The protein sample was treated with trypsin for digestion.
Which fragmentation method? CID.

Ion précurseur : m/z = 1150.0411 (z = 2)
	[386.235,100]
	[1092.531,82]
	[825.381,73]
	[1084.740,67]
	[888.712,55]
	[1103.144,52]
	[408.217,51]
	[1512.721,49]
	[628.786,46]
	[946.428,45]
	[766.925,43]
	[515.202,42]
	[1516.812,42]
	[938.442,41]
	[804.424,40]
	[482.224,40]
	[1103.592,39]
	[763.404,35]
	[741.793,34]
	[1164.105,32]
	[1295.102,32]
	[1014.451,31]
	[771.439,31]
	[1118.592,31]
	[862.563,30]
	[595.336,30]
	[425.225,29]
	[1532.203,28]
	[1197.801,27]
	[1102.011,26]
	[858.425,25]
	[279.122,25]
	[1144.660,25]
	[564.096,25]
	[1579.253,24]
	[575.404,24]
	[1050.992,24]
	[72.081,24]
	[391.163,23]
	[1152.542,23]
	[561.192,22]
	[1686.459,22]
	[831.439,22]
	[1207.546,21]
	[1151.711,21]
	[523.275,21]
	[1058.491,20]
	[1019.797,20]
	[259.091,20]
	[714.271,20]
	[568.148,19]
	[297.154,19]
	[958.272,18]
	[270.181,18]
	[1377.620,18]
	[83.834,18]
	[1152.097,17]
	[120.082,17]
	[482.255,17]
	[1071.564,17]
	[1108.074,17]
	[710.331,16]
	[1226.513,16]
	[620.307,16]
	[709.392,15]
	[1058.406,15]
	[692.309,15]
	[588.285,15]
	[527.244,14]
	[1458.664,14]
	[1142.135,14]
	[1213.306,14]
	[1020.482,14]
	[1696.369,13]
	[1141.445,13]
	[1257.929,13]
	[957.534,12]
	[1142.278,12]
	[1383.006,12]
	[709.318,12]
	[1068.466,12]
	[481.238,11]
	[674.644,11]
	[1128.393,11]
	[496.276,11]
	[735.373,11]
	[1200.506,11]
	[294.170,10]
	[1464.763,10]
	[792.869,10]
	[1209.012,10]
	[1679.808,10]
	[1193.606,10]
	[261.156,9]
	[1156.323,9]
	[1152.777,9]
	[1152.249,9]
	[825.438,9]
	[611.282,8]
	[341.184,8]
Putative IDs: no confident match
Measured neutral mass: 2298.068 Da